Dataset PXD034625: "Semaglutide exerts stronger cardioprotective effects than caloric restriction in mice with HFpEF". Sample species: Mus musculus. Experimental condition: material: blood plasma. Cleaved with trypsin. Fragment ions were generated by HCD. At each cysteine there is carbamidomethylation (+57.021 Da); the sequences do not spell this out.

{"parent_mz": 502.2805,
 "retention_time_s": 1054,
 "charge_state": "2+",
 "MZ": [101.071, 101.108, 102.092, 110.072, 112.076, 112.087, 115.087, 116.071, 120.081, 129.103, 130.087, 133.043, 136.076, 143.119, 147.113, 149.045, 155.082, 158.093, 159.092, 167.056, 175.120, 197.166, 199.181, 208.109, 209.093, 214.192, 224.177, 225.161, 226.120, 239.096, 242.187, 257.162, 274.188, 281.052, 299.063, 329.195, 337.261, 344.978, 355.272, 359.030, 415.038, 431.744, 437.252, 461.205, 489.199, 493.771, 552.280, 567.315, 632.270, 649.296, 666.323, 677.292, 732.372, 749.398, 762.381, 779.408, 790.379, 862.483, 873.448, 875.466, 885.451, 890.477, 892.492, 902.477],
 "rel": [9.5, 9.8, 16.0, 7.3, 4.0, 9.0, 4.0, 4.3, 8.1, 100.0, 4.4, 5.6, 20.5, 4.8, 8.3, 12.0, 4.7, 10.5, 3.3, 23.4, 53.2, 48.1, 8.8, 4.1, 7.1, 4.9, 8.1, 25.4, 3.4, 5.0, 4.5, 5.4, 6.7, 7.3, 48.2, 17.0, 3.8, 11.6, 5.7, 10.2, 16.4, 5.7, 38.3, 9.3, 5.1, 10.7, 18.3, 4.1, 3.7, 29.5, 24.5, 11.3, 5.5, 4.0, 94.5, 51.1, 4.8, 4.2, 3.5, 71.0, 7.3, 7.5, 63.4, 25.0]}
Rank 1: KLIN(-17.03)DYVR (leaning, 75%) / another sequence or form (doubtful, 25%)
Assigned peaks:
  101.108 a_1
  112.087 Imm-R-NH3
  136.076 Imm-Y
  158.093 y_1-NH3
  175.120 y_1
  214.192 a_2
  224.177 b_2-H2O
  225.161 b_2-NH3
  242.187 b_2
  257.162 y_2-NH3
  274.188 y_2
  337.261 b_3-H2O
  355.272 b_3
  437.252 y_3
  489.199 int(IN(-17.03)DY)
  493.771 p-NH3^2+
  552.280 y_4
  567.315 b_5
  632.270 y_5-NH3
  649.296 y_5
  762.381 y_6
  875.466 y_7